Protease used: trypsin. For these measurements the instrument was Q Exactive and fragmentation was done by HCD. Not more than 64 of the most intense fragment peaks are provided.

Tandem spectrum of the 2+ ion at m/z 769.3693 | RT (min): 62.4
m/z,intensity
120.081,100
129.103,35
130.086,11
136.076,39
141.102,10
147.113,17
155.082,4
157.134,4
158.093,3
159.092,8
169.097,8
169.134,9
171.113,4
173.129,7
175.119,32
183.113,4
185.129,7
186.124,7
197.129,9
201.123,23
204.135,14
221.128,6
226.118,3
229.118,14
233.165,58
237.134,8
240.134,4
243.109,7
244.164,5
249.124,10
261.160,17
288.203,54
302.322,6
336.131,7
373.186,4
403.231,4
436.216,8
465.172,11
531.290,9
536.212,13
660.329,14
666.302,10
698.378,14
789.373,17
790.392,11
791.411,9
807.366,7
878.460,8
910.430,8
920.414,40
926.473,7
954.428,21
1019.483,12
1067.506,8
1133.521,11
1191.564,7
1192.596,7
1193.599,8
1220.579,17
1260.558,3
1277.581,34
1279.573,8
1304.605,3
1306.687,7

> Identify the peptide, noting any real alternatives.
FLGSNVMEEQDLR
Conf.: confident, 99%

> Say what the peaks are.
Imm-F: 120.081
y1-NH3: 158.093
int(LG): 171.113
y1: 175.119
int(DL-CO): 201.123
int(DL): 229.118
a2: 233.165
b2: 261.160
y2: 288.203
y3: 403.231
y4: 531.290
y5: 660.329
y6: 789.373
y7: 920.414
y8: 1019.483
y9: 1133.521
y11-NH3: 1260.558
y11: 1277.581

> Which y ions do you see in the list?
y1, y2, y3, y4, y5, y6, y7, y8, y9 and y11.

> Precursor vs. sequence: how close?
We calculate m/z 769.3694, so the error is -0.1 ppm.

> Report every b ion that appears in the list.
b2.

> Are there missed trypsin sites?
No site was missed.